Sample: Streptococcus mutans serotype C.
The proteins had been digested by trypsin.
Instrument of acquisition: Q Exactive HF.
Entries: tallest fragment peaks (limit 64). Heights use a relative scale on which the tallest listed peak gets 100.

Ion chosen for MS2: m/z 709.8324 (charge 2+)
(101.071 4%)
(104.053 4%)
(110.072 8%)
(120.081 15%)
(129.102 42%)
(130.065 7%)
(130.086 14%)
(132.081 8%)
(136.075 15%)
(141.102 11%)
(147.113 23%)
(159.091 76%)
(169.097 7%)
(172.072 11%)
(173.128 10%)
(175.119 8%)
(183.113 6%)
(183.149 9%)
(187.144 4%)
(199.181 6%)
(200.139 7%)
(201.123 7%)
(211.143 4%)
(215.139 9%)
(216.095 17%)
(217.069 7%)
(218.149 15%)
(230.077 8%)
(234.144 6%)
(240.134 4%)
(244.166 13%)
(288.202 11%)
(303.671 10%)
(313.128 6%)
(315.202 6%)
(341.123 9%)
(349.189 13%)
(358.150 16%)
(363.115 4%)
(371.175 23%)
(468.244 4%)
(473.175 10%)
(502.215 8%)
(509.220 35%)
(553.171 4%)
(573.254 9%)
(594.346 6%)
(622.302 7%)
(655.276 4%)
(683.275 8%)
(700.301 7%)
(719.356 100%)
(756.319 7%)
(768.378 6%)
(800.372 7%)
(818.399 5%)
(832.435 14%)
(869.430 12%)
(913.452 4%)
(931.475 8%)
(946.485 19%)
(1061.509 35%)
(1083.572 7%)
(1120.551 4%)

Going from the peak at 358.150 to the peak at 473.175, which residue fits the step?
A gap of 115.025 fits aspartate (D), residue mass 115.027.

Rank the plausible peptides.
NGWDNLPIC[Carbamidomethyl]MAK - 99%

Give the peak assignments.
104.053 -> immonium M | 129.102 -> y1-H2O | 130.086 -> y1-NH3 | 147.113 -> y1 | 159.091 -> immonium W | 172.072 -> b2 | 183.149 -> internal-LP-CO | 200.139 -> y2-H2O | 201.123 -> y2-NH3 | 211.143 -> internal-LP | 218.149 -> y2 | 230.077 -> internal-DN | 341.123 -> b3-NH3 | 349.189 -> y3 | 358.150 -> b3 | 363.115 -> internal-C[Carbamidomethyl]MA | 371.175 -> internal-PIC[Carbamidomethyl] | 473.175 -> b4 | 502.215 -> internal-PIC[Carbamidomethyl]M | 509.220 -> y4 | 573.254 -> internal-PIC[Carbamidomethyl]MA | 622.302 -> y5 | 683.275 -> b6-NH3 | 700.301 -> b6 | 719.356 -> y6 | 832.435 -> y7 | 946.485 -> y8 | 1061.509 -> y9

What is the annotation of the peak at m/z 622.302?
m/z 622.302 is identified as y5, representing the last 5 residues (ICMAK), charge 1+.

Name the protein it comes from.
Formate--tetrahydrofolate ligase (fhs, Q59925), residues 477 to 488.